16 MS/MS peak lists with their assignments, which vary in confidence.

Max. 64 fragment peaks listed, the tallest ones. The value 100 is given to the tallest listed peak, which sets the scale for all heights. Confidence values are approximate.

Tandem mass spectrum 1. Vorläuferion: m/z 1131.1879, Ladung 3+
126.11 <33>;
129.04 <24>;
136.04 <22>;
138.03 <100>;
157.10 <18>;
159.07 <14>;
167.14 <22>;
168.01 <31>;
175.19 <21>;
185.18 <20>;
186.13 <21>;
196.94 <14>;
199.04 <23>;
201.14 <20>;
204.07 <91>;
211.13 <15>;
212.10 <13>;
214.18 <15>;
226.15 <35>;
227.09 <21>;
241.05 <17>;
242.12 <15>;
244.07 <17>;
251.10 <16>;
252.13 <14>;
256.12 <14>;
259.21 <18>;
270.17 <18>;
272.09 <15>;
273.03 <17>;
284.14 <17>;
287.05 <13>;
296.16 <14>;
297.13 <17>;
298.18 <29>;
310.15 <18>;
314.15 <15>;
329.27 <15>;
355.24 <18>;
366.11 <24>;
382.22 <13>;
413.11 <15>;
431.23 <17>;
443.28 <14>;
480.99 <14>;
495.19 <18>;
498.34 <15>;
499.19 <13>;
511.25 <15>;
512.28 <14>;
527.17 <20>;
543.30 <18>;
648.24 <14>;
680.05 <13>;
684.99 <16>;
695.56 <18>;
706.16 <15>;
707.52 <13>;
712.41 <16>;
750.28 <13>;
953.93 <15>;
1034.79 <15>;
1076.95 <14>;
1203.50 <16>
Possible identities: no confident match

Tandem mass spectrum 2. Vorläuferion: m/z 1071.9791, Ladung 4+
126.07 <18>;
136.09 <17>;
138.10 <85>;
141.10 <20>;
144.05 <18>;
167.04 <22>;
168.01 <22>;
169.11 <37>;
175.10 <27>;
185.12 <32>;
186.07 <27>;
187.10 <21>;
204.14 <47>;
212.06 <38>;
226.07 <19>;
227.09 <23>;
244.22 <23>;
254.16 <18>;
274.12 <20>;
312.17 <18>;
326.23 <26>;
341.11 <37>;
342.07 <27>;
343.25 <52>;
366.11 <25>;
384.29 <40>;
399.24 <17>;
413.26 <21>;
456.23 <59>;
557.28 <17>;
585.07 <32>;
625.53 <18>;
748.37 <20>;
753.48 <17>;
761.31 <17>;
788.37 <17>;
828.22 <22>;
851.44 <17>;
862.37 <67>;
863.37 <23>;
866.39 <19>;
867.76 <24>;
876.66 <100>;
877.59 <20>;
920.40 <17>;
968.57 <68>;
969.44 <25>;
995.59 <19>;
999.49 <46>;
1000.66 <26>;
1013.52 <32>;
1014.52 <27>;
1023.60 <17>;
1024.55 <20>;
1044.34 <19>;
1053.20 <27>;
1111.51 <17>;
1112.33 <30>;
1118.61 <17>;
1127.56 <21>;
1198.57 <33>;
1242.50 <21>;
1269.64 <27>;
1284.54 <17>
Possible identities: no confident match

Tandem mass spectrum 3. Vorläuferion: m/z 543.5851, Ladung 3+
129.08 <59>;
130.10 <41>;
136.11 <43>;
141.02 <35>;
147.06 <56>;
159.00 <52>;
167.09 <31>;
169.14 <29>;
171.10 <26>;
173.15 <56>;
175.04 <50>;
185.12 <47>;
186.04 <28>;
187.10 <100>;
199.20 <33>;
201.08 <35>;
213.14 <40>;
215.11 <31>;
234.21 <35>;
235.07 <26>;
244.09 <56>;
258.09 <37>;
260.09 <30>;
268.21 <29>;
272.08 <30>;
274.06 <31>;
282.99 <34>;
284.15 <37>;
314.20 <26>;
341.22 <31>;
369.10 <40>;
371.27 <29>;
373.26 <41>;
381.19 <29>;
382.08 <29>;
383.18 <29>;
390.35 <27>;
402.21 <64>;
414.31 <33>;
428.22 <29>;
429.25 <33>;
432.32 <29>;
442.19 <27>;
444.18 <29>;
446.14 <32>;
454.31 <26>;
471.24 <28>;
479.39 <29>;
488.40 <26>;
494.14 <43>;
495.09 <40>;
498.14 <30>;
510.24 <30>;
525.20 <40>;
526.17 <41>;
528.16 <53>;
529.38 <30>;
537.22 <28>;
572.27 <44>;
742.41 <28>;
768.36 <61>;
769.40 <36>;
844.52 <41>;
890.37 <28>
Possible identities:
- ADASSLTVDVTS[+79.9663]PASK (95%)
Calculated monoisotopic mass: 1627.7342 Da
Error: -0.5 ppm
Organism: Mus musculus
Fragment annotation:
187.10 b2
402.21 y4
129.08 y1-H2O
147.06 y1
159.00 a2
572.27 y6-H3PO4
373.26 b8++
258.09 b3
234.21 y2
169.14 b2-H2O
471.24 y5-H3PO4

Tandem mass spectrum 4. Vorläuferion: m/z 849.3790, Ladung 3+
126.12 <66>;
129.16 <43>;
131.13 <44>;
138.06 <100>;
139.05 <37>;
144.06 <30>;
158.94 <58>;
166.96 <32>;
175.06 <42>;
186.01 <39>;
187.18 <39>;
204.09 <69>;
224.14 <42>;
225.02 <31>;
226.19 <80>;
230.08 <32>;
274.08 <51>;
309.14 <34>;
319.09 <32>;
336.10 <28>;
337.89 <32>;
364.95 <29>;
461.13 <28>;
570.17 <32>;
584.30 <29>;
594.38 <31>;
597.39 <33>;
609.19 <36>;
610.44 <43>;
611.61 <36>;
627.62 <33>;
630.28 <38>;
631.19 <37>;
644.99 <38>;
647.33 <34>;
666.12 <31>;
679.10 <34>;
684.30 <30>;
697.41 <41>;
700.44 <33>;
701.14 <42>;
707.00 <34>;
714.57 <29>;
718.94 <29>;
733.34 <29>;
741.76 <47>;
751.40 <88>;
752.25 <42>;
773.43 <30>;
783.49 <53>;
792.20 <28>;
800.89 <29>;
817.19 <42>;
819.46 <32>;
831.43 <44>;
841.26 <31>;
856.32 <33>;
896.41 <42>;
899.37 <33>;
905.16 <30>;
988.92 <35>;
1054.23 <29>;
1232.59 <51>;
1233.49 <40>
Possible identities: no peptide assigned

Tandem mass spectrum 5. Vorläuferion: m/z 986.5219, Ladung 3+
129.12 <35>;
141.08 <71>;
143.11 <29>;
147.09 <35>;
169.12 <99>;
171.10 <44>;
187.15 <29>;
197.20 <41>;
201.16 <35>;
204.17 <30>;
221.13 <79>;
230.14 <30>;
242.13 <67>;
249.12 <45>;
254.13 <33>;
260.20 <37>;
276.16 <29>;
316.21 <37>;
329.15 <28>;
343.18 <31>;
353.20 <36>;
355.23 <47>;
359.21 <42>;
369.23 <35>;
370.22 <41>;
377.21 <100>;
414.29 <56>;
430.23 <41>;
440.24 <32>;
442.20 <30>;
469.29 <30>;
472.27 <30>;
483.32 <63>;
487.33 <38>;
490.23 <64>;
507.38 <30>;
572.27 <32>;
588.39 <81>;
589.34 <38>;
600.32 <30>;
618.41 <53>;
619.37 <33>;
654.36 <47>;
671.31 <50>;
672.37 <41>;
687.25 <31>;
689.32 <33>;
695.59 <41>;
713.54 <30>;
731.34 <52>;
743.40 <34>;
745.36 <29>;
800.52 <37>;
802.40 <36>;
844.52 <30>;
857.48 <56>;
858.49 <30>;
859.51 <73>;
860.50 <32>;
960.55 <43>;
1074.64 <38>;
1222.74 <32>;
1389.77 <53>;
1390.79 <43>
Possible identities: not identified

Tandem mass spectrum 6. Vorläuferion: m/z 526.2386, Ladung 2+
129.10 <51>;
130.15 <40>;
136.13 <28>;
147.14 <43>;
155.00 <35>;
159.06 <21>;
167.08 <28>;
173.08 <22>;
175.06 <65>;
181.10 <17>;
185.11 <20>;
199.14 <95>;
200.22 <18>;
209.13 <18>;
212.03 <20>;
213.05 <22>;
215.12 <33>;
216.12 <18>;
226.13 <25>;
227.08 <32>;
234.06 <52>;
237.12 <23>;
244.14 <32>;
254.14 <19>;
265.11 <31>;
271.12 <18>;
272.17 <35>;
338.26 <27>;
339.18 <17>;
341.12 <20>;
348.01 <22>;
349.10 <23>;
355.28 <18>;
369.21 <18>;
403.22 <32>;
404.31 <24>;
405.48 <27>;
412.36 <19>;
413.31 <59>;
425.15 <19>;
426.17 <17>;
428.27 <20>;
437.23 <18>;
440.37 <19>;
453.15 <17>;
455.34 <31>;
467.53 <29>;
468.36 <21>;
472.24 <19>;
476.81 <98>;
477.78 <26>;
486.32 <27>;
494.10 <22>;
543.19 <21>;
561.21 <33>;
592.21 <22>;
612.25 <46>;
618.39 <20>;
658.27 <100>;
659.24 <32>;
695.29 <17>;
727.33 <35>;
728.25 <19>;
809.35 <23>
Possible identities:
- IIPS[+79.9663]PDDSK (99%)
Calculated monoisotopic mass: 1050.4635 Da
Error: -0.8 ppm
Organism: Mus musculus
Fragment annotation:
476.81 precursor-H3PO4++
199.14 a2
413.31 y7++
234.06 y2
129.10 y1-H2O
147.14 y1
727.33 y7-H3PO4
561.21 y5
227.08 b2
349.10 y3
543.19 y5-H2O
209.13 b2-H2O

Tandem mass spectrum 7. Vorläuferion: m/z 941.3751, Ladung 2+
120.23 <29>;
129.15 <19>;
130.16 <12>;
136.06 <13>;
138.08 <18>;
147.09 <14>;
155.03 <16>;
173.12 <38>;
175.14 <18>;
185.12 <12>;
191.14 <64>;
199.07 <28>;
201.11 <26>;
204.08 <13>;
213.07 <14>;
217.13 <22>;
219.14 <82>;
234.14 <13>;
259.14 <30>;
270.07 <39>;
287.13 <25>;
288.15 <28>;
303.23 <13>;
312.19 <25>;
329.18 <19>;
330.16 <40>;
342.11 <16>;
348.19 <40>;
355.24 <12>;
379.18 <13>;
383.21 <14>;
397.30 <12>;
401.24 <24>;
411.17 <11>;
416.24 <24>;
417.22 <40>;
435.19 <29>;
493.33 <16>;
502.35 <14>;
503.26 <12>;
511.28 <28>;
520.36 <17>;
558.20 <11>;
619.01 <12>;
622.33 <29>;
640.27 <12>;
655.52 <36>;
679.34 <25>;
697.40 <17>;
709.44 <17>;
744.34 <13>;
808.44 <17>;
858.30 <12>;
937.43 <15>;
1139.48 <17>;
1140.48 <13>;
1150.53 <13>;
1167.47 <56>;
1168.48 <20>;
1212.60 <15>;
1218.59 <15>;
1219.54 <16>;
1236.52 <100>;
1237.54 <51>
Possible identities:
- FAESLPS[+79.9663]DEEGENYSK (98%)
Calculated monoisotopic mass: 1880.7353 Da
Error: +0.2 ppm
Organism: Mus musculus
Fragment annotation:
1236.52 y11-H3PO4
219.14 b2
191.14 a2
1167.47 b10-H2O
330.16 b3-H2O
417.22 b4-H2O
348.19 b3
435.19 b4
622.33 y5-H2O
511.28 y4
201.11 b2-H2O
679.34 y6-H2O
217.13 y2-NH3
1168.48 b10-H2O M+1
129.15 y1-H2O
1139.48 y10-H3PO4
697.40 y6
520.36 a5
937.43 y8-H2O
147.09 y1
379.18 y3-H2O
1140.48 y10-H3PO4 M+1
136.06 imm. Y
234.14 y2
640.27 y5
397.30 y3

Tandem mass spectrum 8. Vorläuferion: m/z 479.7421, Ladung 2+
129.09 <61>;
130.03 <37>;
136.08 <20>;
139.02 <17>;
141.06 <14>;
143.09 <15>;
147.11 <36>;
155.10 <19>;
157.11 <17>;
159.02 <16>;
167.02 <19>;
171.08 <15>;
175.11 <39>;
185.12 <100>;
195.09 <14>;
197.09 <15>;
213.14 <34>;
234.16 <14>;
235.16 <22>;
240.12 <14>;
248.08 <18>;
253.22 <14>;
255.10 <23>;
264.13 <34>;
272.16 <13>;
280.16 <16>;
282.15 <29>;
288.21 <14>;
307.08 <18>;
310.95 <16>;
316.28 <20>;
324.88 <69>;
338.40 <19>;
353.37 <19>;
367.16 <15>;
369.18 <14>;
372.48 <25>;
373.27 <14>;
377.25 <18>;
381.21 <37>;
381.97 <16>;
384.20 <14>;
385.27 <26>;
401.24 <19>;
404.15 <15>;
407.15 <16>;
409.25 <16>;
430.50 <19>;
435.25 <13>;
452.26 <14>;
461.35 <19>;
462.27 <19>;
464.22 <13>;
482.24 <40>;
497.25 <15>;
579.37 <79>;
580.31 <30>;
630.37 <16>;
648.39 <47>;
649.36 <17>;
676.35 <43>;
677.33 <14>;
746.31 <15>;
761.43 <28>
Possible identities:
- VLS[+79.9663]PPHTK (99%)
Calculated monoisotopic mass: 957.4685 Da
Error: +1.2 ppm
Organism: Mus musculus
Fragment annotation:
185.12 a2
579.37 y5
324.88 y6-H3PO4++
129.09 y1-H2O
648.39 y6-H3PO4
482.24 y4
381.21 y7-H3PO4++
147.11 y1
213.14 b2
580.31 y5 M+1
282.15 b3-H3PO4
761.43 y7-H3PO4
385.27 y3
248.08 y2
649.36 y6-H3PO4 M+1
367.16 y3-H2O
746.31 y6
195.09 b2-H2O
464.22 y4-H2O

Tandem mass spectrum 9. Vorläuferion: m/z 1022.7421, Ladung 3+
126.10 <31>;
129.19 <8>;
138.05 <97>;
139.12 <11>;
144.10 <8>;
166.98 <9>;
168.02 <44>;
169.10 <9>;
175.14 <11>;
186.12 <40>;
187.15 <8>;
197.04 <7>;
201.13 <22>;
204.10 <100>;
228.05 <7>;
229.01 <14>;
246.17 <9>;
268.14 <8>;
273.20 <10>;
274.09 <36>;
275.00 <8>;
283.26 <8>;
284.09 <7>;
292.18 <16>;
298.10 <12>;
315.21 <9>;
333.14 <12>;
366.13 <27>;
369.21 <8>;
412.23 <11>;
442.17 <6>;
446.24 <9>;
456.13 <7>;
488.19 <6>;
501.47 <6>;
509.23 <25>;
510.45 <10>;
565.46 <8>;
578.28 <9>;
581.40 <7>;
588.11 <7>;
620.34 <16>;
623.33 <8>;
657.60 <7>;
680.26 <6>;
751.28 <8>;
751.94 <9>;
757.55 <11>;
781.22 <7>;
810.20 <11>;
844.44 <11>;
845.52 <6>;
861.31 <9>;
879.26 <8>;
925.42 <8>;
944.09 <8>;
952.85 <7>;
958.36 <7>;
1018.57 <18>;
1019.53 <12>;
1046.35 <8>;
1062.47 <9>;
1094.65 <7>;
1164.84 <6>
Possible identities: unknown

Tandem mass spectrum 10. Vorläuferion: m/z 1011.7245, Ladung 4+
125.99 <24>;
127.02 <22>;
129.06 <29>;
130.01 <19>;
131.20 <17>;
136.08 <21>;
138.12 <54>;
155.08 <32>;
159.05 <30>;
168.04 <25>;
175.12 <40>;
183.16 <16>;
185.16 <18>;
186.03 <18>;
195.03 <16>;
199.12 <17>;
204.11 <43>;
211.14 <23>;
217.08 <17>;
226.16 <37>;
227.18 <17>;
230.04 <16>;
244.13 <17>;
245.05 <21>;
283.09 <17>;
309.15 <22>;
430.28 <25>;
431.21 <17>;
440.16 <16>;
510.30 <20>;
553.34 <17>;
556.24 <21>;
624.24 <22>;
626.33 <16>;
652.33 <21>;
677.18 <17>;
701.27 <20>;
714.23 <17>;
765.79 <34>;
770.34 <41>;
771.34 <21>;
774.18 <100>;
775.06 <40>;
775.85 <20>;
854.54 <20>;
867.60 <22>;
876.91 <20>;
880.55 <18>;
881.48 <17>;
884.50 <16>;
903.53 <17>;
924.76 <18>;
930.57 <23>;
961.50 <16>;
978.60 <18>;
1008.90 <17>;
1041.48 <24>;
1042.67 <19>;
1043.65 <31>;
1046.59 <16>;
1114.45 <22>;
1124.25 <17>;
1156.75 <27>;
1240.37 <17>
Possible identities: no peptide assigned

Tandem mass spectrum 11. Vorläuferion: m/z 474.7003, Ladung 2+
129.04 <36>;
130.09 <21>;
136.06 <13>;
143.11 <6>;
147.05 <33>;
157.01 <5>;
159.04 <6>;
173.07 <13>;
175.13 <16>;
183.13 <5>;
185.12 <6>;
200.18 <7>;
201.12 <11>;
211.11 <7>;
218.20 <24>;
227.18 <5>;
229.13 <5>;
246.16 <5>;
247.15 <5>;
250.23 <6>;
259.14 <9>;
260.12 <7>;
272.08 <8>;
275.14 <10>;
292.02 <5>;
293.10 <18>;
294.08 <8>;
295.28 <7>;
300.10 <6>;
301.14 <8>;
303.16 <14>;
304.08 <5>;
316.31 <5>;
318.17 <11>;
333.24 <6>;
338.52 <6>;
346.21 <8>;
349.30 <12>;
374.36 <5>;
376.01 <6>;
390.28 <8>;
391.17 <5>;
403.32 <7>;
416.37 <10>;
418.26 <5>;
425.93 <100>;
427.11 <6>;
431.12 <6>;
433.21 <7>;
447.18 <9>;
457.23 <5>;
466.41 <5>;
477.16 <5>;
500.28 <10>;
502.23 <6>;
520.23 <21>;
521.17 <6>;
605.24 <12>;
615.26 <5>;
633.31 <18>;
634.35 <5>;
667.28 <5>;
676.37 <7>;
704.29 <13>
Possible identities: no confident match

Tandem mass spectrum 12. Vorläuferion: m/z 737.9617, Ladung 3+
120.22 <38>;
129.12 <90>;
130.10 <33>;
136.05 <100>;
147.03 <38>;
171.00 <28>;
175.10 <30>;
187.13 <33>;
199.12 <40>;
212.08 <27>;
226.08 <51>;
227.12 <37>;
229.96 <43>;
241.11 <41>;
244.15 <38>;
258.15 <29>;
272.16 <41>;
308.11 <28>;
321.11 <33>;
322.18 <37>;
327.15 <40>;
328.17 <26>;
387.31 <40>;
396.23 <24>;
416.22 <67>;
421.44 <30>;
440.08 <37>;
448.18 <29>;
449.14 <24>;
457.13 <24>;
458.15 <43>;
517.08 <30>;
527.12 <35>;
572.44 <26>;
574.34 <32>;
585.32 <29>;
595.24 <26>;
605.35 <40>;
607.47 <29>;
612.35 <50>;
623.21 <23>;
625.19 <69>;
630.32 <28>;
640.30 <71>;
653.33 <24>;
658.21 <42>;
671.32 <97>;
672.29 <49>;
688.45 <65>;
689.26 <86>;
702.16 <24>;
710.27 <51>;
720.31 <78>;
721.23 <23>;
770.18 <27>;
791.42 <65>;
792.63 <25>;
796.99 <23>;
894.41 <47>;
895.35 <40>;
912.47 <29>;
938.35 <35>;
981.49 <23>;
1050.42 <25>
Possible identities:
- ENTSSTKS[+79.9663]EDDFADFHSSK (35%)
- ENTS[+79.9663]STKSEDDFADFHSSK (20%)
- ENT[+79.9663]SSTKSEDDFADFHSSK (15%)
- ENTSS[+79.9663]TKSEDDFADFHSSK (15%)
Organism: Mus musculus
Fragment annotation for the first candidate:
129.12 y1-H2O
720.31 y6
791.42 y7
458.15 y4
605.35 y5
120.22 imm. F
147.03 y1
244.15 b2
527.12 y9++
938.35 y8
321.11 y3
396.23 y7++
721.23 y6 M+1
796.99 y13++

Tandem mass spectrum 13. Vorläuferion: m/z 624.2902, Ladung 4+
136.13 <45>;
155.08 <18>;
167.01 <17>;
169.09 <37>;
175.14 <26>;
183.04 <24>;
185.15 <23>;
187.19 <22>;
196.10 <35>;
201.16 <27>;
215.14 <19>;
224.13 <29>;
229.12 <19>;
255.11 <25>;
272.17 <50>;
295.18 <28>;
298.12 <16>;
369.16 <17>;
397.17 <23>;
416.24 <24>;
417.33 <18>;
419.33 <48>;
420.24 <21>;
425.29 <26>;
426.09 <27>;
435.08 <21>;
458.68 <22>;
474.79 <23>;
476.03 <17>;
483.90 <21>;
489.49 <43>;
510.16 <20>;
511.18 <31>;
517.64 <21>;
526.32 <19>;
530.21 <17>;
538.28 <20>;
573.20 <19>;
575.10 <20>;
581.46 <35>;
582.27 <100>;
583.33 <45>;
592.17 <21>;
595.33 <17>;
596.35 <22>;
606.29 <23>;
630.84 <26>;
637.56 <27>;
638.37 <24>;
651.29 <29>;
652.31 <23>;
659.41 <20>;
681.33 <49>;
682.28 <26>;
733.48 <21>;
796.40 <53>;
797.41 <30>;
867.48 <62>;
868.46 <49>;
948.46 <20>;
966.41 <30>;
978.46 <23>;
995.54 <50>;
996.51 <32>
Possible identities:
- LDDGHLNNSLGS[+79.9663]PVQADVYFPR (98%)
Calculated monoisotopic mass: 2493.1326 Da
Error: -0.3 ppm
Organism: Mus musculus
Fragment annotation:
582.27 y4
867.48 y7
796.40 y6
995.54 y8
272.17 y2
681.33 y5
419.33 y3
136.13 imm. Y
583.33 y4 M+1
996.51 y8 M+1
966.41 b9
797.41 y6 M+1
651.29 b6
201.16 a2
175.14 y1
682.28 y5 M+1
630.84 y11-H3PO4++
255.11 y2-NH3
978.46 y8-NH3
596.35 y10++
483.90 b9++
659.41 y12-H3PO4++
538.28 b5
229.12 b2

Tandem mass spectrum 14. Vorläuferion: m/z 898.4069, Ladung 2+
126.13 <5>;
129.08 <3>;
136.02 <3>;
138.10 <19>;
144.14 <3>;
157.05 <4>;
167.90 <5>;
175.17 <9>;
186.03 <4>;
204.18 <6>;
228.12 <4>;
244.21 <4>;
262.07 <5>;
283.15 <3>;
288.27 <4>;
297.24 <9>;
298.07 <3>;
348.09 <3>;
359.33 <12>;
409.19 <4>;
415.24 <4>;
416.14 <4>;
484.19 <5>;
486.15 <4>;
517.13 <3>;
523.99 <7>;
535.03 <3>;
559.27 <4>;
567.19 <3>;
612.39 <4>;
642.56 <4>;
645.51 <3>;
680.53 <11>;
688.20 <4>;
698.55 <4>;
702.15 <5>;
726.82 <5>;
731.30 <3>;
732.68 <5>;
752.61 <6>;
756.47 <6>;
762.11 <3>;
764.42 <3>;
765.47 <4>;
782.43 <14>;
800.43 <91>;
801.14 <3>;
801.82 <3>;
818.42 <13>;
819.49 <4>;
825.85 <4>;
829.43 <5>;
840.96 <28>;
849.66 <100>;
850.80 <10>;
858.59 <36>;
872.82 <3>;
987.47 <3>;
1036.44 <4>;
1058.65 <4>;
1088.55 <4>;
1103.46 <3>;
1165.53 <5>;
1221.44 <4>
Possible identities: not identified

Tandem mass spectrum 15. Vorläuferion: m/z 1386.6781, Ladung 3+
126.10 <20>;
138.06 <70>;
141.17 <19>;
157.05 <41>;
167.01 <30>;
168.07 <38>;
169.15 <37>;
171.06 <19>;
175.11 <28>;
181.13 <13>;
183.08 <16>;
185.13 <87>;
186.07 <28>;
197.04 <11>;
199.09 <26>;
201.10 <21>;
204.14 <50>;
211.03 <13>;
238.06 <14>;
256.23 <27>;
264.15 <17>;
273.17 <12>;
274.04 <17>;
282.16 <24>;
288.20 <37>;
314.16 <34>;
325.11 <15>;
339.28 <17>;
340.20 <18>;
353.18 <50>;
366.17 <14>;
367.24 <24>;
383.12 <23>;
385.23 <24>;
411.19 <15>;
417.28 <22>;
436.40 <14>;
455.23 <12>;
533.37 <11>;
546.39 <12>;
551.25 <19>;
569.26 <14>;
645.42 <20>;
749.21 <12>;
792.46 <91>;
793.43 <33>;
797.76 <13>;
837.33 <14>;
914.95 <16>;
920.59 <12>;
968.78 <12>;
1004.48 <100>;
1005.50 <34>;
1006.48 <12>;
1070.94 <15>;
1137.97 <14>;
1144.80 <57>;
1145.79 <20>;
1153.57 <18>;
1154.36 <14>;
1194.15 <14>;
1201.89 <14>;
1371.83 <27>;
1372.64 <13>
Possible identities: unassigned

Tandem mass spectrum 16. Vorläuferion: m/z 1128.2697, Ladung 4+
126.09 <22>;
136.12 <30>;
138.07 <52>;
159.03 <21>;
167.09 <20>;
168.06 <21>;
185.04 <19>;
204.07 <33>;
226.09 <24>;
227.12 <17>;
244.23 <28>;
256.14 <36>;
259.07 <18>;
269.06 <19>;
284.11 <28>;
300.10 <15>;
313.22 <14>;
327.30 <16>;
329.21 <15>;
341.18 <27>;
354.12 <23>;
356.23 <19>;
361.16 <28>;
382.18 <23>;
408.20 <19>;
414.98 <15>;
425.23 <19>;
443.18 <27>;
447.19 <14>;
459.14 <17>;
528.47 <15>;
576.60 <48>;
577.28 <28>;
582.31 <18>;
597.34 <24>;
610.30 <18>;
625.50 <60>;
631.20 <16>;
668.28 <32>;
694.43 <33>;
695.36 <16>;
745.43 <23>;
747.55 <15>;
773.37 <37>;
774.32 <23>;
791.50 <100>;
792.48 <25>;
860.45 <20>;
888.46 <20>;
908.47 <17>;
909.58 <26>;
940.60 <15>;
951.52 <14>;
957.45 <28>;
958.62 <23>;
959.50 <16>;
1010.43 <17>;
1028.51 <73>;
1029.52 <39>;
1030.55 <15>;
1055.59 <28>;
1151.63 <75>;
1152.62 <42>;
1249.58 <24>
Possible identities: unidentified

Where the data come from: Biological source: Mus musculus. The spectra were recorded on Orbitrap Fusion Lumos. The fragment scans are low resolution (about ±0.5 m/z).